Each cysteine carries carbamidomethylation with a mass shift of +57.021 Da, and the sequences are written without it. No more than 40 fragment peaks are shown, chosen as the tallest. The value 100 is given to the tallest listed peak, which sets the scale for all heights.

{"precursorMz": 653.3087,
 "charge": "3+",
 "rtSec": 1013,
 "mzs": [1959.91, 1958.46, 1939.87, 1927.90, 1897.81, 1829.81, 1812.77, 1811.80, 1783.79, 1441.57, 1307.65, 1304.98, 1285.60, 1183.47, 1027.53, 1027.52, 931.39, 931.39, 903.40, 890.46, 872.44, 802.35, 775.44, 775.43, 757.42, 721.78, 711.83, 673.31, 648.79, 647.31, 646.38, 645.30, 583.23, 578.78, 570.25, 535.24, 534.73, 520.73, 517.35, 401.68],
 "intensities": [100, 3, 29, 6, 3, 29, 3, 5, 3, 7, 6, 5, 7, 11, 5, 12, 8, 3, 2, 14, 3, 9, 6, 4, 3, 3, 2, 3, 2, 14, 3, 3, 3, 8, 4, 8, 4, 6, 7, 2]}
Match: REYSHEEHDEEIRTK (prob. 0.99)
Molecular formula: C81H124N26O31
Explained intensity: 32%
Backbone bonds with an ion: 9 of 14
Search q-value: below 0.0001
Protein: Polyribonucleotide nucleotidyltransferase (pnp, A0A3M7TIS5)
Order not fixed by the main ion series: R1-S4, I12-T14
Peak annotations: y4 = 517.35, y5 = 646.38, y6 = 775.43, y7 = 890.46, y8 = 1027.52, y9(2+) = 578.78, y10 = 1285.60, y11(2+) = 711.83, b5 = 673.31, b6 = 802.35, b6(2+) = 401.68, b7 = 931.39, b8(2+) = 534.73, b9 = 1183.47, b11 = 1441.57, b14 = 1811.80, y6-H2O = 757.42, y7-H2O = 872.44, y14-H2O = 1783.79, b9-H2O(2+) = 583.23

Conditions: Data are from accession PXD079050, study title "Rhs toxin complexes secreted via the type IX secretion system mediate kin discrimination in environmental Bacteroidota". Biological source: Chryseobacterium nematophagum. Sample details: material: culture supernatant (secreted proteins); genotype: wild type; time: overnight culture; extract: TCA precipitation. Protease for the digest: trypsin. Acquired on timsTOF HT.